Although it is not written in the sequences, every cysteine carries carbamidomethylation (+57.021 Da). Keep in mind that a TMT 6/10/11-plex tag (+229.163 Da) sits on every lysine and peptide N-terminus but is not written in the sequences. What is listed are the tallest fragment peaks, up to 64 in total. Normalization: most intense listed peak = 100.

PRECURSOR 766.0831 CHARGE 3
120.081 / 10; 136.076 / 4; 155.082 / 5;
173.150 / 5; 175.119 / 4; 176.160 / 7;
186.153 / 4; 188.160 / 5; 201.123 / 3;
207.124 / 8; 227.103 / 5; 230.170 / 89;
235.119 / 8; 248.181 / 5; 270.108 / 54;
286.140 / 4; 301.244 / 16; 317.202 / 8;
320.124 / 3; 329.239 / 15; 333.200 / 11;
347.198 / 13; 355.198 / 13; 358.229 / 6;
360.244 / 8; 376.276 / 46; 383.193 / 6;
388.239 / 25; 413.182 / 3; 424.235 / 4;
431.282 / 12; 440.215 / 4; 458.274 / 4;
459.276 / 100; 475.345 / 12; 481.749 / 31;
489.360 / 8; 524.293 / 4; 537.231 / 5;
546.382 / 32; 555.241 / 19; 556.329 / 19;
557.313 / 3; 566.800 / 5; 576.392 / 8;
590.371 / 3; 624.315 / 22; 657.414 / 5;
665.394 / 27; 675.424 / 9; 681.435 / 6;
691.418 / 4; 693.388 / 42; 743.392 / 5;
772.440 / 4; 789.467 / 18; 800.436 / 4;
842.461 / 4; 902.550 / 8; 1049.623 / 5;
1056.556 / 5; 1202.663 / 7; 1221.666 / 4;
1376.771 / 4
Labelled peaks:
376.276: y1
489.360: y2
546.382: y3
675.424: y4
789.467: y5
902.550: y6
1049.623: y7
1221.666: y9
317.202: b1
388.239: b2
459.276: b3
556.329: b4
693.388: b5
347.198: b5(2+)
424.235: b7(2+)
481.749: b8(2+)
566.800: b10(2+)
624.315: b11(2+)
657.414: y4-H2O
360.244: a2
431.282: a3
665.394: a5
155.082: int PG
207.124: int PH-CO
235.119: int PH
270.108: int PGD
286.140: int GDI
320.124: int GDF
383.193: int PGDI
440.215: int PGDIG
555.241: int PGDIGD
120.081: immonium F
230.170: whole tag
Putative peptide: SAAPHPGDIGDFINEGLK (firm)
Formula: C97[13C]8H164N24[15N]2O31
Theoretical neutral mass: 2295.2265 Da
Matched intensity: 78%
Protein match: Cadherin-2 (Cdh2, P15116)
Taxon: Mus musculus
Neutral mass: 2295.227 Da
Probable co-eluting peptide: VPEWVDTVK [z=2] - y2 475.345, y3 576.392, y4 691.418, b7 1056.556, y8 1202.663

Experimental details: The sample was obtained from Mus musculus. Experimental condition: material: liver. The enzyme used for digestion was trypsin. Data were collected on Q Exactive HF.